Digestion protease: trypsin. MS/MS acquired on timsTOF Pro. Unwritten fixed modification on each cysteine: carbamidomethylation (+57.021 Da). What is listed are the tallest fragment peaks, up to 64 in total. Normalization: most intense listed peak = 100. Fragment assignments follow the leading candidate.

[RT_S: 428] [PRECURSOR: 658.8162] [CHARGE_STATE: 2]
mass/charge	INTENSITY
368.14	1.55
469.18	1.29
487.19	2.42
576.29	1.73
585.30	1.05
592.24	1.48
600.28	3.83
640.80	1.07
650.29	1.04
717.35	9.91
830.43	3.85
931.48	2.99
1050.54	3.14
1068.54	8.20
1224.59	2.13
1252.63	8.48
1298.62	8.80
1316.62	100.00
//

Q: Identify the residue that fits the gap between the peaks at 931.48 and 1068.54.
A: Gap: 137.06 | Match: histidine (H) | Residue mass: 137.06

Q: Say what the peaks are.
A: 717.35 is y6+ | 830.43 is y7+ +L | 931.48 is y8+ +T | 1068.54 is y9+ +H | 585.30 is y10++ +T | 487.19 is b4+ | 600.28 is b5+ +L | 1050.54 is y9-H2O+ | 576.29 is y10-H2O++ | 368.14 is b3-H2O+ | 469.18 is b4-H2O+ | 650.29 is precursor-NH3++ | 1316.62 is precursor+

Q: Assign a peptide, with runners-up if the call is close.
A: M(+15.99)THTLPSEQTR (0.99)

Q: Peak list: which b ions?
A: b4 and b5.

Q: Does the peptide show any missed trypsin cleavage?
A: Missed cleavages: none.